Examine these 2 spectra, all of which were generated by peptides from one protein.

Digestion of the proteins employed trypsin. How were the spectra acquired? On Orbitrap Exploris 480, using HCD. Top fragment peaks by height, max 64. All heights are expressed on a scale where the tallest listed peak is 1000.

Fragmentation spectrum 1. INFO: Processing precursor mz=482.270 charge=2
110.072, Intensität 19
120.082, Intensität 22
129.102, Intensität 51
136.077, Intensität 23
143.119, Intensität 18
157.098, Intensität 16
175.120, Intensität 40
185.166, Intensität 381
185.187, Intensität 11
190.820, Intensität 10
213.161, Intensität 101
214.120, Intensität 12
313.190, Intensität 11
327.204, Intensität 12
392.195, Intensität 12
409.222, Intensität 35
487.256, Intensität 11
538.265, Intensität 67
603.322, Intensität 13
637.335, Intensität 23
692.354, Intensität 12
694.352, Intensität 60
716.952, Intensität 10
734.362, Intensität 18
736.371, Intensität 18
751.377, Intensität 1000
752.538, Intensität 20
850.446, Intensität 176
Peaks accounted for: y1 (175.12), y3 (409.22), y4 (538.27), y5 (637.34), y6 (694.35), y7 (751.38), y8 (850.45), b2 (213.16), b4 (327.20), y3-17 (392.20), a2 (185.17), int VG-28 (129.10), int VG (157.10), int VGG (214.12), int VGGV (313.19), imm. F (120.08)
Candidates, best first:
1) IVGGVESFR (very strong)

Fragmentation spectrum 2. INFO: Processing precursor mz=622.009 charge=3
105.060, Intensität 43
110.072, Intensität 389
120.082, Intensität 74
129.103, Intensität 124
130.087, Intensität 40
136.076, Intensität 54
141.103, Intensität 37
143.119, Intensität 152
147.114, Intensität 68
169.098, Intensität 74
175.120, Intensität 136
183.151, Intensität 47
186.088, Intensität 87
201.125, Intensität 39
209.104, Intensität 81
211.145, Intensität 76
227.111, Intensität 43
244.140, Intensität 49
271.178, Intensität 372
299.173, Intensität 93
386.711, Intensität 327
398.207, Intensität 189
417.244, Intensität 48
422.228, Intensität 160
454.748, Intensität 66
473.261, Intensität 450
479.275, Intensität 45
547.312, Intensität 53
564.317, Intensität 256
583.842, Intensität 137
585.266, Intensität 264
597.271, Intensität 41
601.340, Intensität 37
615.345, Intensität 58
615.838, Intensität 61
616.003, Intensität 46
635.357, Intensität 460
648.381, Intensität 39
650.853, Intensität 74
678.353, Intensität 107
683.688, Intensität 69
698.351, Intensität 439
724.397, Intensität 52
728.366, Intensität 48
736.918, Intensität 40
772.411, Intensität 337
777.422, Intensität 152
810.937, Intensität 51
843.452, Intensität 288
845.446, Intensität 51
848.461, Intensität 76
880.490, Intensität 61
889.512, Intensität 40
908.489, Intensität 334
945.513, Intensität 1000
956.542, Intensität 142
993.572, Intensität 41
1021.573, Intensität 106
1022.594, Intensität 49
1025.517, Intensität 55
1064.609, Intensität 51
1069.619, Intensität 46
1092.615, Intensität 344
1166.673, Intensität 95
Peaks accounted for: y1 (175.12), y3 (417.24), y4 (564.32), y5 (635.36), y6 (772.41), y6(2+) (386.71), y7 (843.45), y7(2+) (422.23), y8 (956.54), y9 (1069.62), y10 (1166.67), y10(2+) (583.84), y14(2+) (810.94), b2 (244.14), b5 (585.27), b6 (698.35), b7(2+) (398.21), b8 (908.49), b8(2+) (454.75), b9 (1021.57), b10 (1092.62), b11(2+) (615.35), b12(2+) (650.85), b13(2+) (724.40), b15(2+) (845.45), y15-17(2+) (880.49), b2-17 (227.11), a9 (993.57), a10 (1064.61), precursor-18(3+) (616.00), int IP-28 (183.15), int AH (209.10), int IP (211.15), imm. H (110.07), imm. F (120.08)
Candidates, best first:
1) SRPEDIPLLAHAFIER (very strong)
Likely also present: AGGIPAVMSELAK (2+, m/z 622.34): y1 (147.11), b3 (186.09), b4 (299.17), y5 (547.31), y6 (678.35), y7 (777.42), y8 (848.46), y9 (945.51)

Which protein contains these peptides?
Fis family transcriptional regulator (C3Y92_03345, A0A4P6HRF4, Solidesulfovibrio carbinolicus).

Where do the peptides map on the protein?
IVGGVESFR (108-116), SRPEDIPLLAHAFIER (310-325).

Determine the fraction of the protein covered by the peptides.
That is 25 of 443 residues, so 6%.